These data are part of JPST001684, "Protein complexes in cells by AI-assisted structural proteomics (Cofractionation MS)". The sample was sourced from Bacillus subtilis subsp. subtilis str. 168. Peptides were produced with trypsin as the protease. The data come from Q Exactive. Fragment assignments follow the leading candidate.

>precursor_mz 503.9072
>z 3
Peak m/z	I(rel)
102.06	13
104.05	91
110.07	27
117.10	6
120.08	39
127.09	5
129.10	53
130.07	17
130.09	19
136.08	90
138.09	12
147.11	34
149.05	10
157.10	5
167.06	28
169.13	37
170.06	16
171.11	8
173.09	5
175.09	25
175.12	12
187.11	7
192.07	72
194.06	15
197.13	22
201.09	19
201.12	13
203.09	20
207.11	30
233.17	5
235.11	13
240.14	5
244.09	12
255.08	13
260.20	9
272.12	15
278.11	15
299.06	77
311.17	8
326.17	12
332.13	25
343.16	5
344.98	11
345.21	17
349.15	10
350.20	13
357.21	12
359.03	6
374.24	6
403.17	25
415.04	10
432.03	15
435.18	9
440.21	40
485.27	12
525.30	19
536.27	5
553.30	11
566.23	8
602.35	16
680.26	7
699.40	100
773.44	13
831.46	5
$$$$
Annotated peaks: 102.06 (imm E) | 104.05 (imm M) | 129.10 (y1-H2O) | 130.09 (y1-NH3) | 136.08 (imm Y) | 147.11 (y1) | 175.09 (a2) | 203.09 (b2) | 260.20 (y2) | 272.12 (int. AEA) | 326.17 (int. PVE) | 332.13 (b3) | 343.16 (int. VEN) | 349.15 (int. AYN) | 350.20 (y6^2) | 357.21 (y3-NH3) | 374.24 (y3) | 403.17 (b4) | 440.21 (int. PVEN) | 485.27 (y4-H2O) | 553.30 (int. PVENI) | 566.23 (b5) | 602.35 (y5) | 699.40 (y6)
Putative peptide: MAEAYNMPVENIK (99%)
Mods: none
Chemical formula: C65H104N16O21S2
Calculated mass: 1508.7003 Da
Precursor mass error: -0.4 ppm
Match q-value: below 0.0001
Species: Bacillus subtilis
Order taken from the database: M1-A2, N6-M7, V9-E10